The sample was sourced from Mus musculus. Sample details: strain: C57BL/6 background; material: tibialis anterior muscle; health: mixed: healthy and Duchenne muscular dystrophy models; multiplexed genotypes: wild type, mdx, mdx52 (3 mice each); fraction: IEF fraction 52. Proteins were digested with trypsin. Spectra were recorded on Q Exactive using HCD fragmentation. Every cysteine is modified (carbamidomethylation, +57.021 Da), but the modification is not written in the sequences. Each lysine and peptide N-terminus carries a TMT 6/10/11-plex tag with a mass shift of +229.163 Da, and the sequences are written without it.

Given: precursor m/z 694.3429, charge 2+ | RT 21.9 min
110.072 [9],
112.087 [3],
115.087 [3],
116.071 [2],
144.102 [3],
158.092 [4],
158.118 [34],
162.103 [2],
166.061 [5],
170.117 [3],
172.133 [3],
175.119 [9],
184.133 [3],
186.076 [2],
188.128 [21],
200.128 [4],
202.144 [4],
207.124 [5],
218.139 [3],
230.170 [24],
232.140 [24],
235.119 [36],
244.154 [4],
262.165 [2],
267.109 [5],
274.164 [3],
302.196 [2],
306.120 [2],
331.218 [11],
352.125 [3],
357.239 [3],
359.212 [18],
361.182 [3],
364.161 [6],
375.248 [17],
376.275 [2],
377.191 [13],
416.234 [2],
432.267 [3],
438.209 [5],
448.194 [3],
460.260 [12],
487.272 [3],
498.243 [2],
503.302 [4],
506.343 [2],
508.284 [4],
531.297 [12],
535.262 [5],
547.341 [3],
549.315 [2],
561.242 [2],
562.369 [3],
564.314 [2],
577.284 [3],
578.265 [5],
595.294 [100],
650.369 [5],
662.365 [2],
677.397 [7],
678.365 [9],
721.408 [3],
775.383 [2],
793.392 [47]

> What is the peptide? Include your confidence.
ETAFDPHEGR (99%)

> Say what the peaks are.
175.119 = y1; 232.140 = y2; 361.182 = y3; 498.243 = y4; 595.294 = y5; 359.212 = b1; 460.260 = b2; 531.297 = b3; 678.365 = b4; 793.392 = b5; 158.092 = y1-NH3; 577.284 = y5-H2O; 578.265 = y5-NH3; 775.383 = b5-H2O; 331.218 = a1; 432.267 = a2; 503.302 = a3; 650.369 = a4; 207.124 = int. PH-CO; 235.119 = int. PH; 267.109 = int. HE; 364.161 = int. PHE; 110.072 = imm(H); 112.087 = imm(R-NH3); 230.170 = whole tag

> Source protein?
Protein phosphatase 1 regulatory subunit 3A (Ppp1r3a, Q99MR9), residues 747 to 756.

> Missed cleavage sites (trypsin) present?
Count: 0.